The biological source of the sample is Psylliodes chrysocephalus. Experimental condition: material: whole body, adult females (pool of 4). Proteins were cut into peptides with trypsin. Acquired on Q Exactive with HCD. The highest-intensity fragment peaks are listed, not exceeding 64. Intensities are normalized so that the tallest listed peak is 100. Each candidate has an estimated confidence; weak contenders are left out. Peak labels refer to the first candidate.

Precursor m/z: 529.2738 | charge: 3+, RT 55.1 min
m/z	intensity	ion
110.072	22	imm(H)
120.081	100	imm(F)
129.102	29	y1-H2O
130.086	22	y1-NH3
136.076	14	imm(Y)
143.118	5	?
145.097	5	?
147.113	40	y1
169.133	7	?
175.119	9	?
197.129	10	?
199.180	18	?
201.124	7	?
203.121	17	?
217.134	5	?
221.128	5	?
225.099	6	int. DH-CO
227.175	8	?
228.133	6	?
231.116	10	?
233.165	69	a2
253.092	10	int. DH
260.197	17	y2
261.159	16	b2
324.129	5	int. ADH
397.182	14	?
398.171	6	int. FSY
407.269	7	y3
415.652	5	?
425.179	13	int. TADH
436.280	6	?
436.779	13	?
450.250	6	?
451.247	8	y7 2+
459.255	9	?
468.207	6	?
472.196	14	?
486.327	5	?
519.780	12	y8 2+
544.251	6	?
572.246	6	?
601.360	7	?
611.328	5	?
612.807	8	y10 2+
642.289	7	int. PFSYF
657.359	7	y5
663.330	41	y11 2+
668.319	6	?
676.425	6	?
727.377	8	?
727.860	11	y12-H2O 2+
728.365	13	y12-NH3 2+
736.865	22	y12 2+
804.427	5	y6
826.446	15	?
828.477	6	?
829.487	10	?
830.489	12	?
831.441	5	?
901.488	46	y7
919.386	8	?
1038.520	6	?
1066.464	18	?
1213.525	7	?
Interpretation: IFTADHPFSYFIK, 99%
Formula: C79H108N16O19 | Theoretical neutral mass: 1584.7977 Da | Bonds covered: 10 of 12 | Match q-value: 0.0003 | Protein's organism: Psylliodes chrysocephalus | Residues the ladder does not order: A4-D5, S9-Y10